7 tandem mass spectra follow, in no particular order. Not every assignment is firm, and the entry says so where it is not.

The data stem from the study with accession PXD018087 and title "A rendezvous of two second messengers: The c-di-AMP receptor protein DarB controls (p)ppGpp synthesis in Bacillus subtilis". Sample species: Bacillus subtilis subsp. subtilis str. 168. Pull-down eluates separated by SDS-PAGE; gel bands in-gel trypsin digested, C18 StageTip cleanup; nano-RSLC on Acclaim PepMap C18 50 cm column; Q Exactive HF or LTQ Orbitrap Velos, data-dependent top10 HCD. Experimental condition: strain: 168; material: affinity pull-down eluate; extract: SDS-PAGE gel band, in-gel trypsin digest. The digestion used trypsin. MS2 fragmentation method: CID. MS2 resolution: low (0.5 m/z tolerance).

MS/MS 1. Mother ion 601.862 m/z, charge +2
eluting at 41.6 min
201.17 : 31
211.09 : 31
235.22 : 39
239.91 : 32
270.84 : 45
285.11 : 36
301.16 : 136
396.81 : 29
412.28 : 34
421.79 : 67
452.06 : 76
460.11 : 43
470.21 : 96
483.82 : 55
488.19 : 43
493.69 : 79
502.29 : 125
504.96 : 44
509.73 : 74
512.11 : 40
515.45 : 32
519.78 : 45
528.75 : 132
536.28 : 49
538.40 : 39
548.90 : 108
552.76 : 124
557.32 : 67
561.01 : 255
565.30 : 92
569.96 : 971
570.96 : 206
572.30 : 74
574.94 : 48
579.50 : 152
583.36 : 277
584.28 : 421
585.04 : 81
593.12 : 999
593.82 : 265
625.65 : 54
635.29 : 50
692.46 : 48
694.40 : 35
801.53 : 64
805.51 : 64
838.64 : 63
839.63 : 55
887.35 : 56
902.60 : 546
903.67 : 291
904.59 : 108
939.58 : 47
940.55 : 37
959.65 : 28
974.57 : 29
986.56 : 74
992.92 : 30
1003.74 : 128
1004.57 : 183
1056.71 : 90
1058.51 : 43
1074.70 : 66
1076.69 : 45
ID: KATPIIM[+15.9949]LTAK 99%
Peak assignments: y2-NH3 (201.17) | b3 (301.16) | y9(2+) (502.29) | y5 (579.50) | parent-H2O(2+) (593.12) | parent-NH3(2+) (593.82) | y6 (692.46) | y7 (805.51) | y8 (902.60) | y8+i (903.67) | y9-NH3 (986.56) | y9 (1003.74) | b10 (1056.71) | y10 (1074.70)

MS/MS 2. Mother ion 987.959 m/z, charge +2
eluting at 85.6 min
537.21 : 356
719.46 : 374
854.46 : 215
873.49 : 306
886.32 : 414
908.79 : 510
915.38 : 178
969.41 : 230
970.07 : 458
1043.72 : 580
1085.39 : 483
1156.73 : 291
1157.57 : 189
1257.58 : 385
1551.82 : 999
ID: NVNVSGFTAIGDPDYDYK 60%
Peak assignments: b9-NH3 (873.49) | y7 (915.38) | y9 (1085.39) | y10 (1156.73) | y11 (1257.58)

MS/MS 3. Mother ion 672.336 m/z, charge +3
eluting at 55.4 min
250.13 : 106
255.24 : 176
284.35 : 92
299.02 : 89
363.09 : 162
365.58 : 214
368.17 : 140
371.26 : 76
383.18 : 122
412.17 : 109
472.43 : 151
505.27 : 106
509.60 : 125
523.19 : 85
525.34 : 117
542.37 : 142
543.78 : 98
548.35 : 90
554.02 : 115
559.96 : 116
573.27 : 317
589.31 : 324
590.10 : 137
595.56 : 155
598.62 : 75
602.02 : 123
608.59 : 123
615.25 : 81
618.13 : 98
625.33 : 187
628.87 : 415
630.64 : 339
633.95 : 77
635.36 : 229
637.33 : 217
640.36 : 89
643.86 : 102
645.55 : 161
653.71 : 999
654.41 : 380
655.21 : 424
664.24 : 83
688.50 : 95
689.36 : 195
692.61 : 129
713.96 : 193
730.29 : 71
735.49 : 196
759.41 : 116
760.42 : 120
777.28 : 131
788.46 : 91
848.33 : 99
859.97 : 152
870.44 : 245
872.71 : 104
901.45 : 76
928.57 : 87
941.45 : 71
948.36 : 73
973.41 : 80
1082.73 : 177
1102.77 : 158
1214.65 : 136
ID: NVTQGEQIPAM[+15.9949]AAVPPTM[+15.9949]K 90%
Peak assignments: y7-H2O(2+) (371.26) | y11(2+) (573.27) | y5 (589.31) | b12(2+) (628.87) | b13-H2O(2+) (655.21) | b13(2+) (664.24) | y6 (688.50) | b14(2+) (713.96) | y7 (759.41) | b8 (870.44) | y17(2+) (901.45)

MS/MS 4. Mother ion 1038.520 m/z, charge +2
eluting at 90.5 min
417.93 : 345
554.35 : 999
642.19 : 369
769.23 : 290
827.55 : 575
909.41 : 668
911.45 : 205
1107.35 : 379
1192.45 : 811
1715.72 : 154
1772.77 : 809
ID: EVIIVNTDGLIM[+15.9949]AGTNDER 90%
Peak assignments: b5 (554.35) | b7 (769.23) | y8 (909.41) | y11 (1192.45) | b17 (1772.77)

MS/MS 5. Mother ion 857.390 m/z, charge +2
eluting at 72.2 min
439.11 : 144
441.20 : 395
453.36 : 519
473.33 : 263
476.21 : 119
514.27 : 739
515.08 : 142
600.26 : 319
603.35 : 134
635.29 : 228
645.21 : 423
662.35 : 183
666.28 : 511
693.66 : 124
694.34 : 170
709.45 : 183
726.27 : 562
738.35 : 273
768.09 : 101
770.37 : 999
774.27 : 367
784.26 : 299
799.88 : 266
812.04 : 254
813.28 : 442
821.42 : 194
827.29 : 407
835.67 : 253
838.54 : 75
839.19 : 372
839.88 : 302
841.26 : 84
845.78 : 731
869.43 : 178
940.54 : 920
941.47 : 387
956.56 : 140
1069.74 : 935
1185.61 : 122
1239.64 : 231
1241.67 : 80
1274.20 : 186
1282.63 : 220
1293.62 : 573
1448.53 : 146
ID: ETDEGIEIDVDYSTK 90%
Peak assignments: b5-H2O (514.27) | b5-H2O+i (515.08) | b6 (645.21) | y6-H2O (694.34) | b7 (774.27) | y7 (827.29) | b8-H2O (869.43) | y8 (940.54) | y8+i (941.47) | y9 (1069.74) | y11 (1239.64) | b13-H2O (1448.53)

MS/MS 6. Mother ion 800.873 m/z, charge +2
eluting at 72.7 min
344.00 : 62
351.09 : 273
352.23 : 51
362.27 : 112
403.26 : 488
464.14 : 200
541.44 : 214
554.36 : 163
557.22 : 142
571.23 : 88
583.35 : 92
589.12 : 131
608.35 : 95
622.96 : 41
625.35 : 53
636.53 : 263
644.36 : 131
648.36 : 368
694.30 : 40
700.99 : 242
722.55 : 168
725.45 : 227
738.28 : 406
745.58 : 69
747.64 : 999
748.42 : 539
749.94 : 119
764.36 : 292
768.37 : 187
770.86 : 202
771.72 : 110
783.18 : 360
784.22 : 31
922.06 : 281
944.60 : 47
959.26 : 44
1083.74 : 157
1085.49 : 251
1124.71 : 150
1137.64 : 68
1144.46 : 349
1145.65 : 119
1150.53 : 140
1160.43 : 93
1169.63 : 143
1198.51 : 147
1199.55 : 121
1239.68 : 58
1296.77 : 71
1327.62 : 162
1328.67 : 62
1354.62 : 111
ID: M[+15.9949]VDAM[+15.9949]TFEQIEVR 90%
Peak assignments: b3-H2O (344.00) | b3 (362.27) | y3 (403.26) | y5 (644.36) | b9 (1085.49) | y9-H2O (1150.53) | b10 (1198.51) | b10+i (1199.55) | y10 (1239.68) | b11 (1327.62) | b11+i (1328.67) | y11 (1354.62)

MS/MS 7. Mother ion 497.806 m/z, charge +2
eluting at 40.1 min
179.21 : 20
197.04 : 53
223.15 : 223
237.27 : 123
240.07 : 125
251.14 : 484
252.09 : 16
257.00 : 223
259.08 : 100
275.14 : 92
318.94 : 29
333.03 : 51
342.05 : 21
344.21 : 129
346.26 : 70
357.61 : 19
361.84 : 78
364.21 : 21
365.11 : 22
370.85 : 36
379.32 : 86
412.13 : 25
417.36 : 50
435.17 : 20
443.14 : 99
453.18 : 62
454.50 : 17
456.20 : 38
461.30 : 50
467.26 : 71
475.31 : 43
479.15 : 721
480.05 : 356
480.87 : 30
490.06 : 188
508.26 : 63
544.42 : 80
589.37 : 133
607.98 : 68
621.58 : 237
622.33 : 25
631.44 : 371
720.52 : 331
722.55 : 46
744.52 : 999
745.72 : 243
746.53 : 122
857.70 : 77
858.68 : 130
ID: HILSGLVQK 99%
Peak assignments: a2 (223.15) | b2 (251.14) | y2 (275.14) | b3-H2O (346.26) | b3 (364.21) | b5 (508.26) | y5 (544.42) | b6 (621.58) | y6 (631.44) | b7 (720.52) | y7 (744.52) | y8 (857.70)